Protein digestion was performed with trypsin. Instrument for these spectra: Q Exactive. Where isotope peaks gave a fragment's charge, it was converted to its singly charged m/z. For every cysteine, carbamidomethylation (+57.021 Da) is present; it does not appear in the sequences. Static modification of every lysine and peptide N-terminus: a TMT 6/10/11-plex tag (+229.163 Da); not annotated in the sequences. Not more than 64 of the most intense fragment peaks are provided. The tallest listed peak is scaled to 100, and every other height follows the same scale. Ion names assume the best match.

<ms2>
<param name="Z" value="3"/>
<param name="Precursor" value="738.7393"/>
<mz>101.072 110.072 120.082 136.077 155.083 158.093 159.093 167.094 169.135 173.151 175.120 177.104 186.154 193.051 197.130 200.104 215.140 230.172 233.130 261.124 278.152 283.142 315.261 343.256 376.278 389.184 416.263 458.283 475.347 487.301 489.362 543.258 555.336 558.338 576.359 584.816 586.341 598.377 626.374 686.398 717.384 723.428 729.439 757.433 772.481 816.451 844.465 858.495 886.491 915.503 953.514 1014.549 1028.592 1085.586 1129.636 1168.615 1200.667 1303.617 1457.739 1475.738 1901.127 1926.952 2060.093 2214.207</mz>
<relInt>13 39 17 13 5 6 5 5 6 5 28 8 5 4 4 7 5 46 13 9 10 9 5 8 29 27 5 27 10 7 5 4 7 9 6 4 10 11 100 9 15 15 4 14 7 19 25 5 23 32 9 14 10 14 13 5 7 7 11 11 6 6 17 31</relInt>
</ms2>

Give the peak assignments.
y1 = 175.12 | y3 = 416.26 | y4 = 487.30 | y5 = 558.34 | y6 = 686.40 | y7 = 757.43 | y8 = 844.47 | y9 = 915.50 | y10 = 1028.59 | y11 = 1129.64 | y12 = 1200.67 | b1 = 343.26 | b2 = 458.28 | b3 = 555.34 | b4 = 626.37 | b5 = 723.43 | b6 = 886.49 | b7 = 1014.55 | b8 = 1085.59 | y1-NH3 = 158.09 | b9-H2O = 1168.62 | a1 = 315.26 | a4 = 598.38 | a6 = 858.50 | p = 2214.21 | int. TL-H2O = 197.13 | int. QA = 200.10 | int. TL = 215.14 | int. PY-CO = 233.13 | int. PY = 261.12 | int. PYQ = 389.18 | imm Q = 101.07 | imm Y = 136.08 | tag ion = 230.17

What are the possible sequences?
IDPAPYQATLASAQAALQR (confidence 0.99)

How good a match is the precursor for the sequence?
m/z calculated: 738.7409. Resulting error: -2.1 ppm.

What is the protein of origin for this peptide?
Acriflavin resistance protein A (H16_A3729, Q0K5D6), residues 97 to 115.